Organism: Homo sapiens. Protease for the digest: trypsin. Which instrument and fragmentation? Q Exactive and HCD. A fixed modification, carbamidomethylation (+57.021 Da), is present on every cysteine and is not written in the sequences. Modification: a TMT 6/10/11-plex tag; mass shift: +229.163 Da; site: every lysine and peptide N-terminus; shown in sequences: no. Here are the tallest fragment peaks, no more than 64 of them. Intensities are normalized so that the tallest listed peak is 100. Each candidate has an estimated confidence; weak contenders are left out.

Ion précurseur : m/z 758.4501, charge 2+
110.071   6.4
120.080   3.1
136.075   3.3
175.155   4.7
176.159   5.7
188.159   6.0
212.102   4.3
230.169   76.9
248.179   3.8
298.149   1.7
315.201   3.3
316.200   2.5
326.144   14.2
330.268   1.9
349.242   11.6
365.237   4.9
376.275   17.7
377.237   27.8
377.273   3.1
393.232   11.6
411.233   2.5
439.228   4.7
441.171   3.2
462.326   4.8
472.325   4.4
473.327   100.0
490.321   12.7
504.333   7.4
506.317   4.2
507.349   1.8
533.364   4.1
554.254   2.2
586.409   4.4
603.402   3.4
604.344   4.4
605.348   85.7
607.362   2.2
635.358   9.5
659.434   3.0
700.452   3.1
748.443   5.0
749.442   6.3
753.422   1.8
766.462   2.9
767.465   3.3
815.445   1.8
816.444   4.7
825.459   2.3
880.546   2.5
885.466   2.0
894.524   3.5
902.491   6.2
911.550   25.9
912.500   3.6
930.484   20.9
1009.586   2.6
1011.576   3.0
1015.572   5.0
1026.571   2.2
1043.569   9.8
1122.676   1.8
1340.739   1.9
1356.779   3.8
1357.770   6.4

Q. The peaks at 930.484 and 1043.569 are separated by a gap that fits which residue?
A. A residue mass of 113.084, that of leucine or isoleucine (L/I), matches the observed gap of 113.085.

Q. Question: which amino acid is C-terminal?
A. That is lysine (K).

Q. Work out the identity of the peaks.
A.
y1+ 376.275
y2+ 473.327
y3+ 586.409
y4+ 700.452
y6+ 911.550
y7+ 1026.571
b1+ 377.237
b2+ 490.321
b3+ 605.348
b5+ 816.444
b6+ 930.484
b7+ 1043.569
y6-NH3+ 894.524
a1+ 349.242
a2+ 462.326
a6+ 902.491
a7+ 1015.572
p-H2O++ 749.442
int. PN 212.102
int. PNN 326.144
int. PNNI 439.228
int. DPNN 441.171
F immonium 120.080
tag ion 230.169

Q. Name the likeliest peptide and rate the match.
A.
#1 FLDPNNIPK (prob. 0.99)

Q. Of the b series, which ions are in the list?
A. b1, b2, b3, b5, b6 and b7.

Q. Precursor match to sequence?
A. Error -0.4 ppm vs. calculated m/z 758.4504.